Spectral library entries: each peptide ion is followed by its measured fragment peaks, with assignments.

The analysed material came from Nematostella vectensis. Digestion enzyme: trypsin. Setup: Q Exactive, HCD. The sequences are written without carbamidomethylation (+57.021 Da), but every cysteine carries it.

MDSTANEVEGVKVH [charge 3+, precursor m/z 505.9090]
[110.07, 51] [Imm-H]
[116.07, 12]
[120.08, 16]
[126.06, 15]
[129.10, 87]
[129.11, 4]
[130.05, 18]
[130.07, 5]
[130.09, 10]
[133.04, 9]
[136.08, 56]
[143.08, 10]
[145.10, 10] [internal-TA-CO]
[147.08, 25]
[147.11, 13]
[154.05, 4]
[155.08, 9] [internal-TA-H2O]
[156.06, 4]
[156.08, 100] [y1]
[157.06, 5]
[159.09, 5]
[161.09, 5] [internal-ST-CO]
[171.08, 23] [internal-ST-H2O]
[173.09, 13] [internal-TA]
[174.06, 40]
[175.12, 9]
[183.11, 4]
[186.09, 16] [internal-AN]
[189.09, 29] [internal-ST]
[199.07, 5]
[199.18, 28]
[201.07, 49]
[201.09, 7]
[201.12, 13] [internal-EV-CO]
[202.05, 8]
[215.14, 4]
[217.08, 12]
[219.08, 49] [a2]
[224.10, 5]
[226.08, 10] [internal-NE-H2O]
[227.18, 5]
[229.12, 5] [internal-EV]
[240.10, 8]
[242.11, 12]
[244.09, 21] [internal-NE]
[247.07, 64] [b2]
[248.07, 4]
[251.15, 11]
[255.15, 34] [y2]
[258.11, 4]
[268.09, 13]
[270.17, 8] [y5++]
[286.10, 29]
[286.14, 9] [internal-VEG]
[315.13, 16] [internal-ANE]
[325.68, 14] [y6-H2O++]
[334.11, 9] [b3]
[343.16, 9] [internal-NEV]
[354.71, 5]
[357.14, 13]
[366.25, 4]
[369.18, 8]
[383.24, 46] [y3]
[384.26, 17] [internal-GVKV]
[393.22, 5]
[397.17, 4]
[411.25, 12]
[485.20, 4]
[485.31, 9]
[494.26, 12]
[495.29, 19]
[503.21, 10]
[513.31, 27]
[524.33, 4]
[533.28, 4]
[539.33, 49] [y5]
[541.28, 21] [y10++]
[574.24, 5]
[591.81, 5] [y11++]
[611.36, 8]
[612.37, 9]
[618.23, 5]
[635.32, 13] [y12++]
[650.36, 29] [y6-H2O]
[651.36, 5]
[668.37, 70] [y6]
[684.33, 4] [y13-NH3++]
[692.84, 13] [y13++]
[693.34, 14] [y13++ M+1]
[708.41, 5]
[749.27, 8] [b7]
[751.38, 4]
[765.44, 5]
[767.44, 37] [y7]
[782.45, 4]
[783.45, 29]
[896.50, 16]
[897.47, 5]
[1010.52, 18] [y9]
[1081.56, 8] [y10]
ID confidence: 99%

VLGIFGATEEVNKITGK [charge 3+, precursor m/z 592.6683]
[129.10, 28] [y1-H2O]
[130.09, 8] [y1-NH3]
[132.10, 4]
[133.04, 5]
[136.08, 27]
[143.12, 15]
[147.11, 12] [y1]
[157.13, 4]
[159.11, 10]
[171.11, 5]
[175.11, 5]
[175.12, 11]
[183.11, 6]
[185.13, 19]
[185.16, 39] [a2]
[187.11, 12] [y2-NH3]
[191.12, 5]
[197.13, 6]
[199.14, 8]
[199.18, 10]
[200.14, 16]
[201.12, 10] [y4-NH3++]
[204.13, 7] [y2]
[205.10, 6]
[207.11, 16]
[213.16, 19] [b2]
[215.10, 7]
[215.14, 6]
[217.10, 7]
[217.14, 5]
[219.15, 4]
[227.18, 10]
[228.13, 10]
[229.12, 6]
[233.17, 4]
[235.11, 14]
[237.13, 6]
[243.13, 5]
[244.17, 13]
[247.15, 5]
[251.15, 7]
[253.19, 5]
[256.20, 6]
[263.10, 5]
[263.14, 42]
[270.18, 11] [b3]
[284.20, 5]
[295.17, 12]
[298.21, 36]
[305.18, 10] [y3]
[320.17, 14]
[341.15, 5]
[343.16, 4]
[348.17, 100]
[355.07, 6]
[363.17, 6]
[366.18, 6]
[383.30, 4]
[418.26, 4]
[433.25, 8]
[455.24, 5]
[461.25, 42]
[465.77, 5]
[466.25, 5]
[470.26, 9]
[474.27, 4]
[479.26, 12]
[516.32, 5]
[574.34, 10]
[595.29, 5]
[621.34, 5]
[622.34, 6]
[623.84, 9] [y12++]
[660.41, 5] [y6]
[663.39, 5]
[666.32, 7]
[697.37, 21] [y13++]
[698.36, 13]
[720.41, 6]
[721.41, 10]
[745.44, 4]
[782.42, 12] [y15++]
[812.42, 5]
[813.39, 7]
[814.39, 7]
[820.48, 9]
[878.45, 6]
[884.43, 13]
[888.52, 5] [y8]
[896.47, 5]
[899.52, 5]
[909.46, 8]
[920.46, 7]
[921.48, 4]
[948.54, 6]
[997.52, 4]
[1009.54, 8]
[1010.56, 5]
[1118.60, 7] [y10]
[1246.68, 4] [y12]
ID confidence: 99%

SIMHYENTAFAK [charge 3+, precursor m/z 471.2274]
[101.07, 1]
[102.06, 3] [Imm-E]
[104.05, 7] [Imm-M]
[105.07, 3]
[110.07, 21] [Imm-H]
[115.09, 3]
[120.08, 20] [Imm-F]
[128.11, 8]
[129.10, 29] [y1-H2O]
[130.05, 3]
[130.07, 3]
[130.09, 12] [y1-NH3]
[133.06, 3]
[136.08, 14] [Imm-Y]
[143.12, 11]
[147.08, 4]
[147.11, 21] [y1]
[157.10, 4]
[159.09, 5]
[159.11, 3]
[166.06, 6]
[169.13, 2]
[170.06, 4]
[171.11, 1]
[173.09, 2]
[173.13, 100] [a2]
[175.12, 4]
[182.08, 1]
[185.17, 6]
[187.11, 1]
[190.08, 1]
[191.12, 3] [internal-AF-CO]
[196.09, 4]
[197.13, 2]
[199.18, 1]
[200.14, 4] [y2-H2O]
[201.12, 10] [b2]
[202.08, 4]
[213.16, 3]
[215.14, 2]
[216.10, 1] [internal-NT]
[218.15, 13] [y2]
[219.11, 3] [internal-AF]
[226.12, 1]
[226.15, 4]
[229.15, 3]
[241.11, 6] [internal-MH-CO]
[242.15, 1]
[244.17, 8]
[252.08, 9]
[261.12, 1]
[269.08, 1]
[269.11, 37] [internal-MH]
[269.13, 1]
[286.14, 1]
[294.18, 4]
[301.13, 3] [internal-HY]
[365.22, 12] [y3]
[385.19, 5]
[413.22, 3]
[421.73, 23]
[432.17, 7] [internal-MHY]
[436.26, 8] [y4]
[450.23, 2]
[469.22, 3] [b4]
[498.28, 3]
[501.34, 1]
[510.29, 1]
[531.76, 3] [y9-H2O++]
[532.25, 5] [y9-NH3++]
[537.30, 4] [y5]
[540.76, 13] [y9++]
[544.32, 3]
[554.30, 10]
[555.82, 1]
[561.22, 3] [internal-MHYE]
[588.76, 1] [b10-H2O++]
[597.28, 3] [y10-H2O++]
[597.77, 3] [b10++]
[606.28, 8] [y10++]
[621.33, 3]
[639.34, 3]
[651.34, 4] [y6]
[666.35, 1]
[745.40, 1]
[753.35, 1]
[754.37, 2]
[761.33, 3] [b6]
[763.36, 1] [y7-NH3]
[780.39, 4] [y7]
[781.38, 1]
[829.33, 1]
[841.37, 8]
[847.34, 1]
[875.37, 1] [b7]
[925.44, 1] [y8-H2O]
[926.43, 2] [y8-NH3]
[943.45, 13] [y8]
[998.50, 1]
[1080.50, 1] [y9]
ID confidence: 99%